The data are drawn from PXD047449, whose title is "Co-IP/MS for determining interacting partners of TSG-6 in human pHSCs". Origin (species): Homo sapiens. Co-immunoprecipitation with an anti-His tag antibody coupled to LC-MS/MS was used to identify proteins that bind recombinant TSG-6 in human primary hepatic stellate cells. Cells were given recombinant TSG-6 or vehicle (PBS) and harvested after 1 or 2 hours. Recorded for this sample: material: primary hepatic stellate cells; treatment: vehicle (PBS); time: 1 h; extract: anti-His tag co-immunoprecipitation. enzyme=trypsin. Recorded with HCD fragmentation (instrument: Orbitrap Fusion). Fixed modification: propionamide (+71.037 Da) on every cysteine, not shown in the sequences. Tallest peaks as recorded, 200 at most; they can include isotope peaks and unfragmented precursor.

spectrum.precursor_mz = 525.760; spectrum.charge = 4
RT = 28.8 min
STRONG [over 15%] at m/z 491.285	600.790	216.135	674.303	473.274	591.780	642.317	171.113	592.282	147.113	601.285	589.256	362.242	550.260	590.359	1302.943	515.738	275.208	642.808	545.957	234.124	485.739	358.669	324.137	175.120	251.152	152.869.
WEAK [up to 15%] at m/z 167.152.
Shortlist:
  AVIHYRDDETM[Oxidation]YVESKK (very strong, 99%)
Mods: oxidation on M11
Cleavages seen: 10 of 16
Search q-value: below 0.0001
Source protein: Actin-related protein 2/3 complex subunit 2 (ARPC2, O15144)
Location: 142-158
Protein's organism: Homo sapiens
Fragment matches:
- y(1), 147.113
- b(2), 171.113
- internal SK, 216.135
- internal IH, 251.152
- y(2), 275.208
- y(3), 362.242
- y(4)-H2O, 473.274
- b(8)++, 485.739
- y(4), 491.285
- b(9)++, 550.260
- y(5), 590.359
- b(10)-H2O++, 591.780
- b(10)-H2O++ M+1, 592.282
- b(10)++, 600.790
- b(11)++, 674.303